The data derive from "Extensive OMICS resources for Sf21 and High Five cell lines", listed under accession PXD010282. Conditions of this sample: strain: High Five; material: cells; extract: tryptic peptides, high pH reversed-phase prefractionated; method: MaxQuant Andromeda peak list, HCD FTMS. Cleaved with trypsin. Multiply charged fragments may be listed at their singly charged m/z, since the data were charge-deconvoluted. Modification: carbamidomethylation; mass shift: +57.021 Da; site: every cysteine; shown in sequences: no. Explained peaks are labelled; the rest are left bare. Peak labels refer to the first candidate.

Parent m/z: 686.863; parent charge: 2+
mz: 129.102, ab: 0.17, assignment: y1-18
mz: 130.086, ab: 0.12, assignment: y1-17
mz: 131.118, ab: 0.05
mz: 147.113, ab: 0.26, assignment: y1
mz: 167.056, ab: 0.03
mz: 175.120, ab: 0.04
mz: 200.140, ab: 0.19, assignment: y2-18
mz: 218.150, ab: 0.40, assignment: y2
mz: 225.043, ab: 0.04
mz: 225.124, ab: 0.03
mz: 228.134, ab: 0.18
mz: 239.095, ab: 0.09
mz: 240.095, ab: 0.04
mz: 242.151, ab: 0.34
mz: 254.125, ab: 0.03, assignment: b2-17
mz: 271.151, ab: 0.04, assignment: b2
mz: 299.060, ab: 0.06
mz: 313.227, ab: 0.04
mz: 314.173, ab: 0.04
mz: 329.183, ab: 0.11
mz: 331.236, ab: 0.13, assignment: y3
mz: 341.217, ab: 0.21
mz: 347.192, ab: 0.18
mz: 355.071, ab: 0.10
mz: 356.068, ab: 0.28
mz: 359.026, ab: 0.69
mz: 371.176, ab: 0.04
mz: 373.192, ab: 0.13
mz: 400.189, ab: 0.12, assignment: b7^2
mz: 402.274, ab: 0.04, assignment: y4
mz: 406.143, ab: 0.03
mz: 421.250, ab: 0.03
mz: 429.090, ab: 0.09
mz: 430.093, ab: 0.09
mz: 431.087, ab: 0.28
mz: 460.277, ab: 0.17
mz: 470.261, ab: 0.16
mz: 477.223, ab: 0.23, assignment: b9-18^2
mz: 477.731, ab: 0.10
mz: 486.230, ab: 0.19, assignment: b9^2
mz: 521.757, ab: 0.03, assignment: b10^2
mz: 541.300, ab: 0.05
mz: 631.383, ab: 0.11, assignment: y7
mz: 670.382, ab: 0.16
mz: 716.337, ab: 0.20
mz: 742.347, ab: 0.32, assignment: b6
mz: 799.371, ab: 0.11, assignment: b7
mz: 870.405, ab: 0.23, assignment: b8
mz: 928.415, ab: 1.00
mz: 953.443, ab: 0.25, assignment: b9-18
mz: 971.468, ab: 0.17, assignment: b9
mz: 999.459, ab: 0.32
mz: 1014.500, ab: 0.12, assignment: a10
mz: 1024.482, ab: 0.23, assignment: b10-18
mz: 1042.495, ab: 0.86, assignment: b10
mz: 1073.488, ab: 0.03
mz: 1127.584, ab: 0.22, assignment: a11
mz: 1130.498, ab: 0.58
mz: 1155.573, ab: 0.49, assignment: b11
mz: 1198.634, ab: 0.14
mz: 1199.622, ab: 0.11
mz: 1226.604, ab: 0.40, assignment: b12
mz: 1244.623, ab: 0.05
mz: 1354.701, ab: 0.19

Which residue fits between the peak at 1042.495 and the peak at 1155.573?
They sit 113.078 apart, and that matches leucine or isoleucine (L/I) (residue mass 113.084).

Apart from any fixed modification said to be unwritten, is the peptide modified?
No modification to report.

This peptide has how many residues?
Residue count: 13.

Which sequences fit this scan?
- NRLENDGATALAK (99%)

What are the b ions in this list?
b2, b6, b7, b8, b9, b10, b11 and b12.